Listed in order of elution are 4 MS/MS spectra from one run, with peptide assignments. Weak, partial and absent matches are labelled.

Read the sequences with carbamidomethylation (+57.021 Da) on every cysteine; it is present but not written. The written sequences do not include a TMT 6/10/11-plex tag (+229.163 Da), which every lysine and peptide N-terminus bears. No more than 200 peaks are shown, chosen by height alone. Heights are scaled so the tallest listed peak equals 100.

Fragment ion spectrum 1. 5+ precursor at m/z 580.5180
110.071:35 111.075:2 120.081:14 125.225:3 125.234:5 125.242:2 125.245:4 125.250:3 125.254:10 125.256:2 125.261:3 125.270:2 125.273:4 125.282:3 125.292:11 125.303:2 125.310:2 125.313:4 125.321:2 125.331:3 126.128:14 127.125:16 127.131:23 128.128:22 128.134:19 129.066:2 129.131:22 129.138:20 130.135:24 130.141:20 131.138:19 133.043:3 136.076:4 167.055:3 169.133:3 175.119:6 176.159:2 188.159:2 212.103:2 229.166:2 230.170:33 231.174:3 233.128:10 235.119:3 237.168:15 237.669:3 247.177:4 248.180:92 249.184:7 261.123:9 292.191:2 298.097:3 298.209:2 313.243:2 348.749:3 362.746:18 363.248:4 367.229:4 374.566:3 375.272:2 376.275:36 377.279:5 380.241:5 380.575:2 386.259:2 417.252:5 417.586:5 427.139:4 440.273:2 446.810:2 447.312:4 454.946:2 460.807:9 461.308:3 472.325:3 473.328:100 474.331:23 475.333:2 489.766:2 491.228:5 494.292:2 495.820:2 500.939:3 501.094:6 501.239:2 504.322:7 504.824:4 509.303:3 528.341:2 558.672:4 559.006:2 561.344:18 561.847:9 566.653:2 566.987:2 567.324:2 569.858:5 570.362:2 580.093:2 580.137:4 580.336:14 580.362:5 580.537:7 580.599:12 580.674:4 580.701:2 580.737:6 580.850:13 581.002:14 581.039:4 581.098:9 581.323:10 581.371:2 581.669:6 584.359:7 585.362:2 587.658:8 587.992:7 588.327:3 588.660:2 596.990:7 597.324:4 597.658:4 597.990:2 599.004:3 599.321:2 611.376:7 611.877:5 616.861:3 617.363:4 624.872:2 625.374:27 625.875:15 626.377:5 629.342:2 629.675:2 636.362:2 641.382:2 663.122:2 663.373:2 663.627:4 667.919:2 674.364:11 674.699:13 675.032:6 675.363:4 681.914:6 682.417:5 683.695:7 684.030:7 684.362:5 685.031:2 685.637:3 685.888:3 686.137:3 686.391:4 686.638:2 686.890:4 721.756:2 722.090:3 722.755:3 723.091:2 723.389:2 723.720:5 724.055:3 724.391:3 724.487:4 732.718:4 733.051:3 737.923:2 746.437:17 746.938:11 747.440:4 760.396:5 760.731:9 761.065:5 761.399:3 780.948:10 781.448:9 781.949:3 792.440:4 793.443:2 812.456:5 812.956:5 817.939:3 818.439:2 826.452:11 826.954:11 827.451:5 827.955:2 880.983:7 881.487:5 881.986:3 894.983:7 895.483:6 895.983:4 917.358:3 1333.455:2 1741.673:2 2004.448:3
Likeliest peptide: HKPVSNQIECHPYFTQ(deam)PK
How sure: possible
Also possible: HKPVSNQIECHPYFTQPK isolated at M+1 (possible)
Either deamidation, or the instrument picked a heavier isotope.
Protein: NADP-dependent oxidoreductase domain-containing protein (akr1d1, A0A8C5AUB8)
Organism: Gadus morhua
Fragment annotation for the first candidate:
376.28: y(1)
473.33: y(2)
237.17: y(2)++
367.23: b(1)
724.49: b(2)
362.75: b(2)++
460.81: b(4)++
504.32: b(5)++
561.34: b(6)++
374.57: b(6)+++
625.37: b(7)++
417.25: b(7)+++
681.91: b(8)++
454.95: b(8)+++
746.44: b(9)++
826.45: b(10)++
894.98: b(11)++
596.99: b(11)+++
629.34: b(12)+++
683.70: b(13)+++
732.72: b(14)+++
584.36: y(3)-H2O
686.39: y(4)-NH3
616.86: b(7)-NH3++
737.92: b(9)-NH3++
817.94: b(10)-NH3++
233.13: int(PY-CO)
235.12: int(HP)
261.12: int(PY)
298.10: int(CH)
427.14: int(ECH)
110.07: Imm-H
120.08: Imm-F
133.04: Imm-C(cam)
136.08: Imm-Y
230.17: whole tag
126.13: reporter
127.13: reporter
127.13: reporter
128.13: reporter
128.13: reporter
129.13: reporter
129.14: reporter
130.14: reporter
130.14: reporter
131.14: reporter
111.08: Imm-H iso1
231.17: whole tag iso1
237.67: y(2)++ iso1
363.25: b(2)++ iso1
377.28: y(1) iso1
417.59: b(7)+++ iso1
461.31: b(4)++ iso1
474.33: y(2) iso1
475.33: y(2) iso2
504.82: b(5)++ iso1
561.85: b(6)++ iso1
585.36: y(3)-H2O iso1
597.32: b(11)+++ iso1
597.66: b(11)+++ iso2
597.99: b(11)+++ iso3
617.36: b(7)-NH3++ iso1
625.88: b(7)++ iso1
626.38: b(7)++ iso2
629.68: b(12)+++ iso1
682.42: b(8)++ iso1
684.03: b(13)+++ iso1
684.36: b(13)+++ iso2
733.05: b(14)+++ iso1
746.94: b(9)++ iso1
747.44: b(9)++ iso2
818.44: b(10)-NH3++ iso1
826.95: b(10)++ iso1
827.45: b(10)++ iso2
827.96: b(10)++ iso3
895.48: b(11)++ iso1
895.98: b(11)++ iso2

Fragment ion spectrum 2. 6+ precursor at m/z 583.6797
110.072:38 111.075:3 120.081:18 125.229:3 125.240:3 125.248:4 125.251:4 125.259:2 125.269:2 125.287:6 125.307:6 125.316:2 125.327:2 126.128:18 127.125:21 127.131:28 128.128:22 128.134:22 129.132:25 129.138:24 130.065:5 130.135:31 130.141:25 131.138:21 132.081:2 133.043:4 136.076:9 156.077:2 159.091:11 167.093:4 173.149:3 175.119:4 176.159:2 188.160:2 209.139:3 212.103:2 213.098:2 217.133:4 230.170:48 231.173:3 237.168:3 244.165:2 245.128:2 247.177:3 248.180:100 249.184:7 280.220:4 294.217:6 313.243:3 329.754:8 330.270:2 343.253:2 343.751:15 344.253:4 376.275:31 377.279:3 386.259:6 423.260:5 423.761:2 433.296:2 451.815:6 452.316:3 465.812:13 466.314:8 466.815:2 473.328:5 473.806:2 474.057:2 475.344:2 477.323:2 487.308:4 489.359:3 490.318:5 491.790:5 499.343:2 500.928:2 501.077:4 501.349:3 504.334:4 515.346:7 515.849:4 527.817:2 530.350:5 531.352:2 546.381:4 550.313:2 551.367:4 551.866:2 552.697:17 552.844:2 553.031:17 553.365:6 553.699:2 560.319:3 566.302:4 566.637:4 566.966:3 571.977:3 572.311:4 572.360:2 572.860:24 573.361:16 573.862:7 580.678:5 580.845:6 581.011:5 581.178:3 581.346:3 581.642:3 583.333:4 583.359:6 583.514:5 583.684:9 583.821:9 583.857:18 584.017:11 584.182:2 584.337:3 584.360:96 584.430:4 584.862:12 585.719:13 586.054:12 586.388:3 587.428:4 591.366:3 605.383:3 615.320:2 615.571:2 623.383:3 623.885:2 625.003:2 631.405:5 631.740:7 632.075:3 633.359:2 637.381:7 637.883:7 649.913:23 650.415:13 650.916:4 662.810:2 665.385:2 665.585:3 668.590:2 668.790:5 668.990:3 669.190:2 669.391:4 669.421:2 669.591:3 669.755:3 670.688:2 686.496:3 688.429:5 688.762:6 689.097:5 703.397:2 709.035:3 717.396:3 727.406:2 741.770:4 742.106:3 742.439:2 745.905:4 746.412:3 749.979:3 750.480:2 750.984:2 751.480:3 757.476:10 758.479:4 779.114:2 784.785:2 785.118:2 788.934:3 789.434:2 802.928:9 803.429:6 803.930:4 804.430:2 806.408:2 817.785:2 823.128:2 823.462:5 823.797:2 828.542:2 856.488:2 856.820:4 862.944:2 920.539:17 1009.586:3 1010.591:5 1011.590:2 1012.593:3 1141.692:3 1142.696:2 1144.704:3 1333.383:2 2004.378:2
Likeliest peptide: KVPFVDECGNHVKPSKPNGIK isolated at M+1
How sure: confident
Monoisotopic mass: 3495.0410 Da
Protein: UDP-N-acetylglucosamine pyrophosphorylase 1, like 1 (uap1l1, A0A8C4Z8D6)
Organism: Gadus morhua
Fragment annotation:
376.28: y(1)
489.36: y(2)
546.38: y(3)
757.48: y(5)
649.91: y(8)++
828.54: y(9)++
552.70: y(9)+++
585.72: y(10)+++
631.41: y(11)+++
669.42: y(12)+++
688.43: y(13)+++
741.77: y(14)+++
784.79: y(15)+++
823.13: y(16)+++
587.43: b(1)
294.22: b(1)++
686.50: b(2)
343.75: b(2)++
465.81: b(4)++
515.35: b(5)++
1144.70: b(6)
572.86: b(6)++
637.38: b(7)++
717.40: b(8)++
745.91: b(9)++
802.93: b(10)++
862.94: b(11)-NH3++
580.68: precursor-NH3^6
583.51: precursor^6
110.07: Imm-H
120.08: Imm-F
133.04: Imm-C(cam)
230.17: whole tag
126.13: reporter
127.13: reporter
127.13: reporter
128.13: reporter
128.13: reporter
129.13: reporter
129.14: reporter
130.14: reporter
130.14: reporter
131.14: reporter
111.08: Imm-H iso1
231.17: whole tag iso1
344.25: b(2)++ iso1
377.28: y(1) iso1
466.31: b(4)++ iso1
466.82: b(4)++ iso2
515.85: b(5)++ iso1
553.03: y(9)+++ iso1
553.37: y(9)+++ iso2
553.70: y(9)+++ iso3
573.36: b(6)++ iso1
573.86: b(6)++ iso2
580.85: precursor-NH3^6 iso1
581.01: precursor-NH3^6 iso2
581.18: precursor-NH3^6 iso3
583.68: precursor^6 iso1
586.05: y(10)+++ iso1
586.39: y(10)+++ iso2
631.74: y(11)+++ iso1
632.08: y(11)+++ iso2
637.88: b(7)++ iso1
650.42: y(8)++ iso1
650.92: y(8)++ iso2
669.76: y(12)+++ iso1
688.76: y(13)+++ iso1
689.10: y(13)+++ iso2
742.11: y(14)+++ iso1
742.44: y(14)+++ iso2
746.41: b(9)++ iso1
758.48: y(5) iso1
785.12: y(15)+++ iso1
803.43: b(10)++ iso1
803.93: b(10)++ iso2
804.43: b(10)++ iso3
823.46: y(16)+++ iso1
823.80: y(16)+++ iso2

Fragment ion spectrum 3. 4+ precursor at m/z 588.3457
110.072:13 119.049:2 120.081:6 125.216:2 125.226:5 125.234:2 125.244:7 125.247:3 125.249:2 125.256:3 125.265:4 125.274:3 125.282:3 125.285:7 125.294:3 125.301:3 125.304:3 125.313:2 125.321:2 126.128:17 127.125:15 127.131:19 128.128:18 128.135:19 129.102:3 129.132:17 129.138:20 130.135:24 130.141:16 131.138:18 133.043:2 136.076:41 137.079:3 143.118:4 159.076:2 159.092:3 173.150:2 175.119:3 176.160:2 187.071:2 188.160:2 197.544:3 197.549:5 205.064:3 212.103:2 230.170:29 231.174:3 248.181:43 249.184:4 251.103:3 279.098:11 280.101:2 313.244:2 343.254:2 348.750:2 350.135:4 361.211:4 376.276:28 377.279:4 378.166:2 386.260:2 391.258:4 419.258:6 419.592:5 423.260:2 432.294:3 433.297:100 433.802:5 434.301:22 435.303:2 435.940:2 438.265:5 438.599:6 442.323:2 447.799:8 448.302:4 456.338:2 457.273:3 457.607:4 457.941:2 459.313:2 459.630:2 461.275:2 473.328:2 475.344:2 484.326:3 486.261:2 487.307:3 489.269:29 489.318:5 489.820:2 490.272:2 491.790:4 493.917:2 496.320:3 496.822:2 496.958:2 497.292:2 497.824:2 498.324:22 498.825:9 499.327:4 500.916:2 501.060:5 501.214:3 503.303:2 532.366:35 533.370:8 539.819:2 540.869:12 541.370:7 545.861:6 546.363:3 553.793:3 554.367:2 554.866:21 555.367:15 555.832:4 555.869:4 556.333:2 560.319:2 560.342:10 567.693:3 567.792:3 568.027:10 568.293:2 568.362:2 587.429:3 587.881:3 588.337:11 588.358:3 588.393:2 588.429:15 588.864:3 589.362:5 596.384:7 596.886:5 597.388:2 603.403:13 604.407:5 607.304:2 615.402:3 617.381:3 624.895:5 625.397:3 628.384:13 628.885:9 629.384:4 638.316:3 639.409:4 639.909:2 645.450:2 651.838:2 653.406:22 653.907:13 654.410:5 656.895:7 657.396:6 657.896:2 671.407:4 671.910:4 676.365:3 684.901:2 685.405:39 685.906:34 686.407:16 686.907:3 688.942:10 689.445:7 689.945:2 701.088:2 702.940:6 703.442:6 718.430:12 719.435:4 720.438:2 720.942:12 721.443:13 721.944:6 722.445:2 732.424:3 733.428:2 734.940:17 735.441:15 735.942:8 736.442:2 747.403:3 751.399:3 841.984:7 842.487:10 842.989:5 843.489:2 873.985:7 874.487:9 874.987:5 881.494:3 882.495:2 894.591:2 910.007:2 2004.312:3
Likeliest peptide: KHGITIM(ox)GGVYDAVGK isolated at M+1
How sure: confident
Monoisotopic mass: 2348.3495 Da
Fragment annotation:
376.28: y(1)
433.30: y(2)
532.37: y(3)
603.40: y(4)
718.43: y(5)
881.49: y(6)
391.26: b(3)++
894.59: b(4)
447.80: b(4)++
498.32: b(5)++
554.87: b(6)++
628.38: b(7)++
419.26: b(7)+++
656.90: b(8)++
438.27: b(8)+++
685.41: b(9)++
457.27: b(9)+++
734.94: b(10)++
873.99: b(12)++
489.32: b(5)-H2O++
545.86: b(6)-H2O++
159.08: int(DA-CO)
187.07: int(DA)
205.06: int(M(ox)G)
251.10: int(YD-CO)
279.10: int(YD)
350.14: int(YDA)
378.17: int(VYD)
110.07: Imm-H
136.08: Imm-Y
230.17: whole tag
126.13: reporter
127.13: reporter
127.13: reporter
128.13: reporter
128.14: reporter
129.13: reporter
129.14: reporter
130.14: reporter
130.14: reporter
131.14: reporter
137.08: Imm-Y iso1
231.17: whole tag iso1
280.10: int(YD) iso1
377.28: y(1) iso1
419.59: b(7)+++ iso1
434.30: y(2) iso1
435.30: y(2) iso2
438.60: b(8)+++ iso1
448.30: b(4)++ iso1
457.61: b(9)+++ iso1
457.94: b(9)+++ iso2
489.82: b(5)-H2O++ iso1
498.83: b(5)++ iso1
499.33: b(5)++ iso2
533.37: y(3) iso1
546.36: b(6)-H2O++ iso1
555.37: b(6)++ iso1
555.87: b(6)++ iso2
604.41: y(4) iso1
628.89: b(7)++ iso1
629.38: b(7)++ iso2
657.40: b(8)++ iso1
657.90: b(8)++ iso2
685.91: b(9)++ iso1
686.41: b(9)++ iso2
686.91: b(9)++ iso3
719.44: y(5) iso1
720.44: y(5) iso2
735.44: b(10)++ iso1
735.94: b(10)++ iso2
736.44: b(10)++ iso3
874.49: b(12)++ iso1
874.99: b(12)++ iso2
882.50: y(6) iso1

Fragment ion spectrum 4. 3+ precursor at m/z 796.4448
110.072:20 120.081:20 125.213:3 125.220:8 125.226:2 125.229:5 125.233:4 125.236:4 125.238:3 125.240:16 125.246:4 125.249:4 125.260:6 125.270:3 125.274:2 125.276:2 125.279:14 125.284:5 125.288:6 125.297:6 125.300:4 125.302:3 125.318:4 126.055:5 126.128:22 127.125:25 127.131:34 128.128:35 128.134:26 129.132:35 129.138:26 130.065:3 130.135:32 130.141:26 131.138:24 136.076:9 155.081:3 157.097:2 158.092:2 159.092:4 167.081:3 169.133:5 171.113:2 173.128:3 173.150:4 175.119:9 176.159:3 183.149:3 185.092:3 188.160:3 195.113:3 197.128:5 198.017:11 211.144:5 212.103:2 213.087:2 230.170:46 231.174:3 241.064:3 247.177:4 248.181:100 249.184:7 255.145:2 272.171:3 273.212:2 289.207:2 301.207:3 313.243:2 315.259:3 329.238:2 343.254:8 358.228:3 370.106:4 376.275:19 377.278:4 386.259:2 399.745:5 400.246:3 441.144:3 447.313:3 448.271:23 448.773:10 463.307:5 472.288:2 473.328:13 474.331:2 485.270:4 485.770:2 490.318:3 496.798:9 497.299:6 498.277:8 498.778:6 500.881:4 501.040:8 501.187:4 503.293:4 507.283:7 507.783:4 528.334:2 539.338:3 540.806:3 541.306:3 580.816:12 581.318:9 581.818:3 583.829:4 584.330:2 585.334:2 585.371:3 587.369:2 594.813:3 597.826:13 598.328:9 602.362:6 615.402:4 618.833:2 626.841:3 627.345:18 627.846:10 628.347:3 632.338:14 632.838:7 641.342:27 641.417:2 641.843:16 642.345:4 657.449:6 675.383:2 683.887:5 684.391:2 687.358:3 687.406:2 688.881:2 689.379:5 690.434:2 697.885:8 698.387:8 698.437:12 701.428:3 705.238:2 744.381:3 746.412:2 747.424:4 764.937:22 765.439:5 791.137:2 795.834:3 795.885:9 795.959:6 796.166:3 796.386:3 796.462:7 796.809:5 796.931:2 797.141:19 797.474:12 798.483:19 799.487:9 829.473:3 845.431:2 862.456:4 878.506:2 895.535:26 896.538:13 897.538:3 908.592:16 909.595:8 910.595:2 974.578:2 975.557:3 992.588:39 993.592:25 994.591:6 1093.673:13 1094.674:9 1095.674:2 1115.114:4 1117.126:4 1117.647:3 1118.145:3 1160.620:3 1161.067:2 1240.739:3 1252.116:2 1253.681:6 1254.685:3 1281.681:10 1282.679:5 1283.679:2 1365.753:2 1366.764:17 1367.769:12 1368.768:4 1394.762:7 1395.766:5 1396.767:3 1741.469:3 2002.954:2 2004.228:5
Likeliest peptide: SRPYLFSNSLPPPVVGSALR isolated at M+1
How sure: probable
Monoisotopic mass: 2385.3372 Da
Protein: 2-amino-3-ketobutyrate coenzyme A ligase, mitochondrial (gcat, A0A8C5FUT5)
Organism: Gadus morhua
Fragment annotation:
175.12: y(1)
503.29: y(5)
602.36: y(6)
701.43: y(7)
798.48: y(8)
399.75: y(8)++
895.54: y(9)
448.27: y(9)++
992.59: y(10)
496.80: y(10)++
540.81: b(7)++
597.83: b(8)++
1281.68: b(9)
641.34: b(9)++
1394.76: b(10)
697.89: b(10)++
746.41: b(11)++
158.09: y(1)-NH3
878.51: y(9)-NH3
974.58: y(10)-H2O
829.47: b(5)-NH3
975.56: b(6)-H2O
632.34: b(9)-H2O++
688.88: b(10)-H2O++
289.21: a(1)
1253.68: a(9)
1366.76: a(10)
120.08: Imm-F
136.08: Imm-Y
230.17: whole tag
126.13: reporter
127.13: reporter
127.13: reporter
128.13: reporter
128.13: reporter
129.13: reporter
129.14: reporter
130.14: reporter
130.14: reporter
131.14: reporter
231.17: whole tag iso1
400.25: y(8)++ iso1
448.77: y(9)++ iso1
497.30: y(10)++ iso1
541.31: b(7)++ iso1
598.33: b(8)++ iso1
632.84: b(9)-H2O++ iso1
641.84: b(9)++ iso1
642.35: b(9)++ iso2
689.38: b(10)-H2O++ iso1
698.39: b(10)++ iso1
799.49: y(8) iso1
896.54: y(9) iso1
897.54: y(9) iso2
993.59: y(10) iso1
994.59: y(10) iso2
1254.69: a(9) iso1
1282.68: b(9) iso1
1283.68: b(9) iso2
1367.77: a(10) iso1
1368.77: a(10) iso2
1395.77: b(10) iso1
1396.77: b(10) iso2

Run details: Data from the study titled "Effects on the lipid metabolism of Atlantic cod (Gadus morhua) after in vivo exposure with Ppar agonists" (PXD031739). The origin of the sample is Gadus morhua. Juvenile male Atlantic cod were injected with the Ppar agonists WY-14,643 or GW501516 at low and high dose, or with solvent control. Liver proteomics with TMT 10-plex labelling was used to study effects on lipid metabolism. Sample conditions: material: liver. Proteolysis was carried out with trypsin. Setup: Q Exactive, HCD.